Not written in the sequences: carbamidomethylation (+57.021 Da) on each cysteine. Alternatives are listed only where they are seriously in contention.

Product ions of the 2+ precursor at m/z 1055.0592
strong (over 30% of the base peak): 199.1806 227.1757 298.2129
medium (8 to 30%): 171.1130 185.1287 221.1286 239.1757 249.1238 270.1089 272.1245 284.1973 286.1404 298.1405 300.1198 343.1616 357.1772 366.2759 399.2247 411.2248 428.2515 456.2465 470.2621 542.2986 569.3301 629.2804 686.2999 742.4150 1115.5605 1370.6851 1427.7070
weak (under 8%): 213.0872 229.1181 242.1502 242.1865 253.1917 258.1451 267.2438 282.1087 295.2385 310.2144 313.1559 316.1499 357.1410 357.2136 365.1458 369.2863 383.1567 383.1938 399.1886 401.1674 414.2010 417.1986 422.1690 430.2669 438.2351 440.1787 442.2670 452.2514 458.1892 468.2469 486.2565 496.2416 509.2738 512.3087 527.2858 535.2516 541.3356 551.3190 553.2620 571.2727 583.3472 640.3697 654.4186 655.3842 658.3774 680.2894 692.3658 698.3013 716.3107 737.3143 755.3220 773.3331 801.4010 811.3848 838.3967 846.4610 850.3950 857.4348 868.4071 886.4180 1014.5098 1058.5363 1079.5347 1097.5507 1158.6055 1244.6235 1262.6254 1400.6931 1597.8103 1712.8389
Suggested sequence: ILAVDGLGPDSTIDSIKTFF
Est. probability: 99%
Not ruled out: none close
Mass error: -0.1 ppm; Explained intensity: 55%; Source protein: Lupus La protein (ssb-1, O01806); Position in protein: 232-251; Taxon: Caenorhabditis elegans; Residues the ladder does not order: P9-D10, S11-I13
Marked peaks: a2 at 199.1806 | b2 at 227.1757 | int(GPD) at 270.1089 | int(VDG) at 272.1245 | int(PDS-18) at 282.1087 | int(LAV) at 284.1973 | int(AVD) at 286.1404 | int(IDS-18) at 298.1405 | b3 at 298.2129 | int(PDS) at 300.1198 | y2 at 313.1559 | int(IDS) at 316.1499 | int(AVDG) at 343.1616 | int(GPDS) at 357.1410 | int(LGPD) at 383.1938 | int(LAVD) at 399.2247 | int(PDST) at 401.1674 | y3 at 414.2010 | int(DSTI) at 417.1986 | int(SIKT) at 430.2669 | b5 at 512.3087 | a6 at 541.3356 | y4 at 542.2986 | b6-18 at 551.3190 | b6 at 569.3301 | int(PDSTID) at 629.2804 | y5 at 655.3842 | y6 at 742.4150 | y7 at 857.4348 | y10 at 1158.6055 | y12 at 1370.6851 | y13 at 1427.7070 | y15 at 1597.8103 | y16 at 1712.8389

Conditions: The sample is from Caenorhabditis elegans. Sample conditions: strain: syp-4::ha(ie29); gfp::cosa-1(meIs8); genotype: HA-tagged SYP-4, GFP-tagged COSA-1; material: meiotic nuclei from germline; time: young adult (48 hours after L1); medium: peptone-enriched nematode growth medium with E. coli OP50; treatment: bait: anti-HA antibody (SYP-4::HA); extract: anti-HA immunoprecipitation, in-gel digestion. Protease: chymotrypsin.